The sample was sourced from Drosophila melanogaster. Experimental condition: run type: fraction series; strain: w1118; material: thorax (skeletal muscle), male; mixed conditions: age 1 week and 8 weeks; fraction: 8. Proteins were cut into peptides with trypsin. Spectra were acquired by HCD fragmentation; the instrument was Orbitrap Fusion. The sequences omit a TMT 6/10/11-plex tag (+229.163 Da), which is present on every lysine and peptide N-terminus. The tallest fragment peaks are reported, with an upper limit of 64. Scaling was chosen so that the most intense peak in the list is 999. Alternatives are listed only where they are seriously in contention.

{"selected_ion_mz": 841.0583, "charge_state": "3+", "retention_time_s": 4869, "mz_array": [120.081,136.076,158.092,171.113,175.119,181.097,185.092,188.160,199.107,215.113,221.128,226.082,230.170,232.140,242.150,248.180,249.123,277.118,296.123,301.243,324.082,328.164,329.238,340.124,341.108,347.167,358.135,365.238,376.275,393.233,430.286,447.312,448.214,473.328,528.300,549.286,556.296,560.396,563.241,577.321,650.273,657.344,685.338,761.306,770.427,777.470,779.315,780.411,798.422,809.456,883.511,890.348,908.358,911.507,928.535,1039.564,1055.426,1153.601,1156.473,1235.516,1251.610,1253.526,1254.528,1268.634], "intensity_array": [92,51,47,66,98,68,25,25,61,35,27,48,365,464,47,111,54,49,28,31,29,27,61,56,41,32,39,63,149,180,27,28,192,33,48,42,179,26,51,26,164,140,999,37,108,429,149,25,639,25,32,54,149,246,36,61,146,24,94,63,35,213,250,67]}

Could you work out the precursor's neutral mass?
Neutral mass: 2520.153 Da; formula: (m/z − 1.00728) × 3.

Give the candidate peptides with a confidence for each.
YYEILQNDPTFEESDTDGR, probability 99%

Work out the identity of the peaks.
685.338 [b3]; 798.422 [b4]; 232.140 [y2]; 230.170 [tag ion]; 1254.528 [y11 isotope]; 911.507 [b5]; 1253.526 [y11]; 448.214 [y4]; 393.233 [b1]; 556.296 [b2]; 650.273 [y6]; 908.358 [y8]; 779.315 [y7]; 1055.426 [y9]; 657.344 [a3]; 770.427 [a4]; 175.119 [y1]; 1156.473 [y10]; 120.081 [immonium F]; 181.097 [internal PT-H2O]; 1268.634 [b8]; 171.113 [internal PT-CO]; 1235.516 [y11-H2O]; 365.238 [a1]; 1039.564 [b6]; 199.107 [internal PT]; 890.348 [y8-H2O]; 249.123 [internal TF]; 563.241 [y5]; 136.076 [immonium Y]; 277.118 [internal FE]; 528.300 [a2]; 158.092 [y1-NH3]; 242.150 [internal LQ]; 358.135 [internal QND]; 761.306 [y7-H2O]; 1251.610 [b8-NH3]; 215.113 [y2-NH3]; 883.511 [a5]; 347.167 [y3]; 221.128 [internal TF-CO]; 780.411 [b4-H2O]; 1153.601 [b7]

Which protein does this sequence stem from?
Large proline-rich protein BAG6 (clone 2.45, B7Z0D3), residues 371 to 389 (other genes whose proteins hold it: 2).